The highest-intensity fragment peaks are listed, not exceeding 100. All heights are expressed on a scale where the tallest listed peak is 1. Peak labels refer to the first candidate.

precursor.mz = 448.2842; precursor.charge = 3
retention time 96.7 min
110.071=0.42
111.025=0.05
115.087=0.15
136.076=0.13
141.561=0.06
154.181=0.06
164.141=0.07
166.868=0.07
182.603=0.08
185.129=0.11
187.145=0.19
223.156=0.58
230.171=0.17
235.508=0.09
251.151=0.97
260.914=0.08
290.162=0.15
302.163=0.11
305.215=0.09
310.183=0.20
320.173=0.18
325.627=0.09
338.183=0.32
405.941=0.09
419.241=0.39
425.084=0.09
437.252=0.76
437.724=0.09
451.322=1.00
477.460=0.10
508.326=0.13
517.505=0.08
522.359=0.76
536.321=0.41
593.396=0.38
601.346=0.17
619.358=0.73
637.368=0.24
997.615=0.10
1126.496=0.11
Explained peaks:
- 451.322: y1
- 522.359: y2
- 593.396: y3
- 251.151: b2
- 338.183: b3
- 437.252: b4
- 536.321: b5
- 637.368: b6
- 320.173: b3-H2O
- 419.241: b4-H2O
- 619.358: b6-H2O
- 223.156: a2
- 508.326: a5
- 185.129: LA internal
- 110.071: imm(H)
- 305.215: tag ion
Putative IDs:
#1 HLSVVTLAAK[TMTpro], probability 99%
Elemental formula: C55[13C]7H108N14[15N]2O16 | Share of listed intensity explained: 74% | Bonds covered: 8 of 9 | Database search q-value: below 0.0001 | Protein match: COP9 signalosome complex subunit 7a (Cops7a, Q9CZ04) | Residues: 98-107 | Protein's organism: Mus musculus | Neutral mass: 1341.831 Da | Order not fixed by the main ion series: H1-L2

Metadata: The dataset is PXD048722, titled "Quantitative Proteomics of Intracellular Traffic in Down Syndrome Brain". Organism of origin: Mus musculus. Sample conditions: strain: Ts65Dn x B6C3F1 offspring; material: cerebral cortex synaptic fraction; extract: Triton-insoluble synaptic fraction. Cleavage enzyme: trypsin. The mass spectrometer used for acquisition was Orbitrap Fusion.